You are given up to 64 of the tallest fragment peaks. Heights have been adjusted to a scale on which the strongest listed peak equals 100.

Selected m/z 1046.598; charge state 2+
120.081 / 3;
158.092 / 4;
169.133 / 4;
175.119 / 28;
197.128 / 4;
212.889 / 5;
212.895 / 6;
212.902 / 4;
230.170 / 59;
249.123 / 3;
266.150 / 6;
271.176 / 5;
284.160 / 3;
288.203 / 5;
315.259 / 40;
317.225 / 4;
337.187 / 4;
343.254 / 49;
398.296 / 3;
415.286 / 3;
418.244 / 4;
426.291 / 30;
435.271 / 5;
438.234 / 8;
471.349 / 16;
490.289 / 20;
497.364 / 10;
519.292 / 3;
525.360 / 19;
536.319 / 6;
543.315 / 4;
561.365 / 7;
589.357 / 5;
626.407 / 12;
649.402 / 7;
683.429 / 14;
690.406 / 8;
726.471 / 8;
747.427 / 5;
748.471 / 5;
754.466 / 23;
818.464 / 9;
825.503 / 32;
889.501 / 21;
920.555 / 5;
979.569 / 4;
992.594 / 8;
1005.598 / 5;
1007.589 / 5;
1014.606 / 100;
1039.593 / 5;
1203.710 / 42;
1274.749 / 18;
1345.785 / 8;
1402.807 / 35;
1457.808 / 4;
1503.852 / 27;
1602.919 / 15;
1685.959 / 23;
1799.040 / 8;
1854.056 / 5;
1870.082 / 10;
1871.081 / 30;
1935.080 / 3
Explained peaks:
175.119  y1 +R
288.203  y2 +L
435.271  y3 +F
536.319  y4 +T
649.402  y5 +L
748.471  y6 +V
920.555  y8 +AT
1007.589  y9 +S
1203.710  y11 +PV
1274.749  y12 +A
1345.785  y13 +A
1402.807  y14 +G
1503.852  y15 +T
1602.919  y16 +V
343.254  b1 +(tmt)-L
490.289  b2 +M(ox)
589.357  b3 +V
690.406  b4 +T
747.427  b5 +G
818.464  b6 +A
889.501  b7 +A
158.092  y1-NH3
271.176  y2-NH3
418.244  y3-NH3
519.292  y4-NH3
1685.959  y17-CH4SO
426.291  b2-CH4SO
525.360  b3-CH4SO
626.407  b4-CH4SO
683.429  b5-CH4SO
754.466  b6-CH4SO
825.503  b7-CH4SO
315.259  a1
561.365  a3
1014.606  p-CH4SO(2+)
169.133  internal PV-CO
197.128  internal PV
249.123  internal TF
266.150  internal PVS-H2O
284.160  internal PVS
120.081  imm. F
230.170  tag ion
Candidate peptides: {"(tmt)-LM(ox)VTGAAPVSATVLTFLR": "99%"}
Modifications: a TMT 6/10/11-plex tag on the N-terminus and oxidation on M2; Theoretical neutral mass: 2091.1965 Da; Matched intensity: 82%; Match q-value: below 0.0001; Residues the ladder does not order: P8-V9, A11-T12

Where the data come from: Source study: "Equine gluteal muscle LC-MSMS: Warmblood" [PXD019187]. The sample originates from Equus caballus. The study asks which molecular changes drive myofibrillar myopathy (MFM) in Warmblood horses. Gluteus medius biopsies from 5 MFM and 4 control Warmblood horses were profiled by TMT10 quantitative proteomics alongside a separate mRNA-seq dataset. Protein digestion was performed with trypsin. Instrument = Q Exactive HF.